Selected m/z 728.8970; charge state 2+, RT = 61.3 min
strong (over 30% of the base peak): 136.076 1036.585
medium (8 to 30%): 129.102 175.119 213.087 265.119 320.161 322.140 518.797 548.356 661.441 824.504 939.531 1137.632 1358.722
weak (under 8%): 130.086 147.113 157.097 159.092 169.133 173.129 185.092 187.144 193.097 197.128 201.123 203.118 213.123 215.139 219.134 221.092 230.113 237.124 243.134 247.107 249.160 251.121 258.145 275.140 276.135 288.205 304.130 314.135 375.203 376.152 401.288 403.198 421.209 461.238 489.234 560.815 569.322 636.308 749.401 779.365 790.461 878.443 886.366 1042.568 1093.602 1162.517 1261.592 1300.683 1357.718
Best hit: VGYTPDYIFLLR (almost certain, 99%)
Mods: none; Elemental formula: C71H105N15O18; Matched intensity: 78%; Cleavages seen: 11 of 11; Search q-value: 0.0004
Ion assignments: 175.119 y1, 288.205 y2, 401.288 y3, 548.356 y4, 661.441 y5, 824.504 y6, 939.531 y7, 1036.585 y8, 518.797 y8 2+, 1137.632 y9, 569.322 y9 2+, 1357.718 y11, 157.097 b2, 320.161 b3, 421.209 b4, 403.198 b4-H2O, 129.102 a2, 185.092 PD-CO internal, 193.097 GY-CO internal, 213.087 PD internal, 221.092 GY internal, 237.124 YT-CO internal, 247.107 YT-H2O internal, 265.119 YT internal, 304.130 GYT-H2O internal, 314.135 TPD internal, 322.140 GYT internal, 376.152 PDY internal, 489.234 PDYI internal, 636.308 PDYIF internal, 136.076 immonium Y, 1358.722 y11 isotope

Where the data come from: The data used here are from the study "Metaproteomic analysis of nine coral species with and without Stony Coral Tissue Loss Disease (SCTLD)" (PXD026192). Sample conditions: organism: Pseudodiploria strigosa; material: coral nubbin (tissue with skeleton). The peptides come from proteins digested with trypsin. Instrument | Orbitrap Fusion Lumos.